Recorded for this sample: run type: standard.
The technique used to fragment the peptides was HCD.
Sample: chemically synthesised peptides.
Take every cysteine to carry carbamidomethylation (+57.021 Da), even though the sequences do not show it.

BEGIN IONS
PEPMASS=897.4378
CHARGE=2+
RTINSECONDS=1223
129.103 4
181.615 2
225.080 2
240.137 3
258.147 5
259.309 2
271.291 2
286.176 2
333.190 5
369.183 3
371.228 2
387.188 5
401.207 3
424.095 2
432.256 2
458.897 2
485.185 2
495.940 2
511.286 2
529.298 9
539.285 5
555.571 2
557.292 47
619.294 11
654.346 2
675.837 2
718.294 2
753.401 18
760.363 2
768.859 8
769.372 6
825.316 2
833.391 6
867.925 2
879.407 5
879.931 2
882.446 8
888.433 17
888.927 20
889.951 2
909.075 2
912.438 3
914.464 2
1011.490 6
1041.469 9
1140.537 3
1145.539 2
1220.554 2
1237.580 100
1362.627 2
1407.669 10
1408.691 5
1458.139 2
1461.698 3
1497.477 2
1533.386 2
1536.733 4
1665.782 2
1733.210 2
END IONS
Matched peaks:
y3: 333.190
y4: 432.256
y7: 753.401
y8: 882.446
y9: 1011.490
y10: 1140.537
y11: 1237.580
y11++: 619.294
y12++: 675.837
y13: 1407.669
y14: 1536.733
y14++: 768.859
y15: 1665.782
y15++: 833.391
b2: 258.147
b3: 387.188
b5: 557.292
b6: 654.346
b8: 912.438
b9: 1041.469
b12: 1362.627
b13: 1461.698
y11-NH3: 1220.554
y14-NH3++: 760.363
b2-H2O: 240.137
b3-H2O: 369.183
b5-H2O: 539.285
a5: 529.298
precursor-H2O++: 888.433
precursor-NH3++: 888.927
int PEEE: 485.185
Putative peptide: KEEGLPEEEPSHVTGR
Certainty: 0.99
Mods: none; Elemental formula: C75H120N22O29; Calculated mass: 1792.8592 Da; Mass error: +1.1 ppm; Explained intensity: 83%; Observed mass: 1792.861 Da; Residues whose order the peaks leave open: P10-H12, T14-R16